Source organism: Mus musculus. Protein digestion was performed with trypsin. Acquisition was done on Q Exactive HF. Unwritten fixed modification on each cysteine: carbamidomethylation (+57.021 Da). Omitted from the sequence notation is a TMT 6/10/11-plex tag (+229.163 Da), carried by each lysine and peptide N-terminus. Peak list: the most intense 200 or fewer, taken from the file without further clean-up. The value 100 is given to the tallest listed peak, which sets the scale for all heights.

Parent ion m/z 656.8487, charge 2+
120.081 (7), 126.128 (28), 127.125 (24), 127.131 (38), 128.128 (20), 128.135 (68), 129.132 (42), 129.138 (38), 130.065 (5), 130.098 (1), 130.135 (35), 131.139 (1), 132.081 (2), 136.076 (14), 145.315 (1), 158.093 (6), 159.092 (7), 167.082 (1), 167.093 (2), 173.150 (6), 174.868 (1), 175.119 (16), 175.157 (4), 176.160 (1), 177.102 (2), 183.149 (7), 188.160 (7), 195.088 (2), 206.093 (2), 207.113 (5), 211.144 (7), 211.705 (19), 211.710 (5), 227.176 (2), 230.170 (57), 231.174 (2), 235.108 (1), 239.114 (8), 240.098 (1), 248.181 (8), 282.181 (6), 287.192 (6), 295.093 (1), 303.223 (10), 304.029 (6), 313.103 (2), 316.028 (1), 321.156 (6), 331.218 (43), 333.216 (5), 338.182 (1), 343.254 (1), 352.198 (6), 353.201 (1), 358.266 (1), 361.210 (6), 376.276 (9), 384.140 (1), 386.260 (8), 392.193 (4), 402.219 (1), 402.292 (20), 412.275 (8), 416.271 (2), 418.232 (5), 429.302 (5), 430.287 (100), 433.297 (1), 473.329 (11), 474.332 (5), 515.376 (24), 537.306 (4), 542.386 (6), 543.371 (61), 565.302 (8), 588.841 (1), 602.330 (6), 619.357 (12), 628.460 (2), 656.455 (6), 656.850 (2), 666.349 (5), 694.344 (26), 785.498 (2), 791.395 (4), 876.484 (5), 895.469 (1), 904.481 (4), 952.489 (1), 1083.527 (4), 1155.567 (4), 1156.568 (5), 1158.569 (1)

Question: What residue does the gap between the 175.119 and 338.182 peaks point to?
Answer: A residue mass of 163.063, that of tyrosine (Y), matches the observed gap of 163.063.

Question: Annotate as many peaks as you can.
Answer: y1 +R at 175.119, y2 +Y at 338.182, y5 +PLA at 619.357, y7 +FE at 895.469, y8 +G at 952.489, b1 +M at 361.210, b2 +G at 418.232, b3 +F at 565.302, b4 +E at 694.344, b5 +P at 791.395, b6 +L at 904.481, y1-NH3 at 158.093, y2-NH3 at 321.156, y3-NH3 at 392.193, y5-NH3 at 602.330, a1 at 333.216, a3 at 537.306, a4 at 666.349, a6 at 876.484, parent^2 at 656.850, int PLA at 282.181, imm F at 120.081, imm Y at 136.076, cleaved tag at 230.170, reporter at 126.128, reporter at 127.125, reporter at 127.131, reporter at 128.128, reporter at 128.135, reporter at 129.132, reporter at 129.138, reporter at 130.135, reporter at 131.139, cleaved tag M+1 at 231.174

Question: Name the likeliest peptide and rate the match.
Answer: MGFEPLAYR, 99%

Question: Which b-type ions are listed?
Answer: b1, b2, b3, b4, b5 and b6.

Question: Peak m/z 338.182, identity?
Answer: The ion y2 accounts for m/z 338.182: the last 2 residues (YR), charge 1+.